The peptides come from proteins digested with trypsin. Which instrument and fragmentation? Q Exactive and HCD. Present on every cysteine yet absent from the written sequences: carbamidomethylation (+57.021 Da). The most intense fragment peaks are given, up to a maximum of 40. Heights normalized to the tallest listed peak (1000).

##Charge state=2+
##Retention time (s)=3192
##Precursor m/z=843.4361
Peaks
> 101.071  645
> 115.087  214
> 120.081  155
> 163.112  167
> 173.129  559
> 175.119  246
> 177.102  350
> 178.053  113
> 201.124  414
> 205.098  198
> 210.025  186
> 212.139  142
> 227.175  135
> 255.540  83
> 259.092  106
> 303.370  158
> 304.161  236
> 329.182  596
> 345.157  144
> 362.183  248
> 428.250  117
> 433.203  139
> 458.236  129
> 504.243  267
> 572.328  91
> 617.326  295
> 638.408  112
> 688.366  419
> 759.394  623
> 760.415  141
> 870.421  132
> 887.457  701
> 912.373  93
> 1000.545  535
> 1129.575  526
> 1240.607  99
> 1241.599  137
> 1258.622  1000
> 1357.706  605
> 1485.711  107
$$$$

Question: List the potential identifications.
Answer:
* SLQVEELQAALAEER (confidence 0.99)

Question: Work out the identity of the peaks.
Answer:
* 175.119 = y1
* 304.161 = y2
* 433.203 = y3
* 504.243 = y4
* 617.326 = y5
* 688.366 = y6
* 759.394 = y7
* 887.457 = y8
* 1000.545 = y9
* 1129.575 = y10
* 1258.622 = y11
* 1357.706 = y12
* 201.124 = b2
* 329.182 = b3
* 428.250 = b4
* 870.421 = y8-NH3
* 1240.607 = y11-H2O
* 1241.599 = y11-NH3
* 173.129 = a2
* 259.092 = int EE
* 101.071 = Imm-Q

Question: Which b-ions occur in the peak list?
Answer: b2, b3 and b4.

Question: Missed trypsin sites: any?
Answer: Count: 0.